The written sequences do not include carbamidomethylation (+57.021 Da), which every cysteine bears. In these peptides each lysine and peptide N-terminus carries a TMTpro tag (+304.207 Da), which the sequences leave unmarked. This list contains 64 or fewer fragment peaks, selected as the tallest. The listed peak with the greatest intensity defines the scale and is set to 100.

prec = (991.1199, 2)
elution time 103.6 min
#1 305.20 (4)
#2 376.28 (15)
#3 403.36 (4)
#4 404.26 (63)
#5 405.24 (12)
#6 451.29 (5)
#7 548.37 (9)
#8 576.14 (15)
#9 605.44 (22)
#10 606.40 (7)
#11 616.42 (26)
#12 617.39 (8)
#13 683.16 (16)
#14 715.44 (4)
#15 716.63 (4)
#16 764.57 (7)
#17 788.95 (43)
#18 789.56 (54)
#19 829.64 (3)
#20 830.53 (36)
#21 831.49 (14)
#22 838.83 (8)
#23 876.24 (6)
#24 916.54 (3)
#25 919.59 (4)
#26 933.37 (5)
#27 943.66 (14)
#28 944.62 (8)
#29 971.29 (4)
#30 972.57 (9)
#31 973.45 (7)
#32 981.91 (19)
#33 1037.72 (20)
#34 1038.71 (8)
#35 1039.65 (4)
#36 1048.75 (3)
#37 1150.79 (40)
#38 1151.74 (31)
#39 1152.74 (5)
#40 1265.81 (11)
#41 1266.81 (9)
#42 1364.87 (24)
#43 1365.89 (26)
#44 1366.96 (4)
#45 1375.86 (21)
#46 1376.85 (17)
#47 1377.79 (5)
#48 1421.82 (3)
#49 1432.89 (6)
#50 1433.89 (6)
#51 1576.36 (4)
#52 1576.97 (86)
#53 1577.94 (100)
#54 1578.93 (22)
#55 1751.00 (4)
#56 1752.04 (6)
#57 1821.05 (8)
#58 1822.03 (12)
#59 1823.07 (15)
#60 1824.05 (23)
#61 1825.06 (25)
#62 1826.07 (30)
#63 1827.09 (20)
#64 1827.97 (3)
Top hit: VPDVDIKGPK as its M+1 isotope
P(correct): 90%
Modifications: only the fixed ones
Elemental formula: C72[13C]21H157N15[15N]6O24
Calculated monoisotopic mass: 1979.2237 Da
Share of listed intensity explained: 70%
Cleavages seen: 8 of 9
Ions assigned:
m/z 376.28: a1
m/z 404.26: b1
m/z 405.24: b1 M+1
m/z 451.29: y1
m/z 548.37: y2
m/z 576.14: y5²⁺
m/z 605.44: y3
m/z 606.40: y3 M+1
m/z 616.42: b3
m/z 617.39: b3 M+1
m/z 683.16: y7²⁺
m/z 715.44: b4
m/z 788.95: y9²⁺
m/z 830.53: b5
m/z 831.49: b5 M+1
m/z 943.66: b6
m/z 944.62: b6 M+1
m/z 981.91: precursor-H2O²⁺
m/z 1037.72: y4
m/z 1038.71: y4 M+1
m/z 1150.79: y5
m/z 1151.74: y5 M+1
m/z 1265.81: y6
m/z 1266.81: y6 M+1
m/z 1364.87: y7
m/z 1365.89: y7 M+1
m/z 1375.86: b7
m/z 1376.85: b7 M+1
m/z 1432.89: b8
m/z 1433.89: b8 M+1
m/z 1576.97: y9
m/z 1577.94: y9 M+1

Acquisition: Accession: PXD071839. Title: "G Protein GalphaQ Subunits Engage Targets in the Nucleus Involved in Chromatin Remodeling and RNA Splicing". In terms of species, the sample is from Homo sapiens. Sample details: strain: HEK293A; material: cells; extract: streptavidin pulldown of biotinylated proteins; multiplexed conditions: Galphaq(Q209L)-TurboID, Galphaq(wild type)-TurboID, TurboID-CaaX control. Protease: trypsin. MS instrument: Orbitrap Fusion | fragmentation: CID. Fragments were measured at unit resolution, so match them within 0.5 m/z.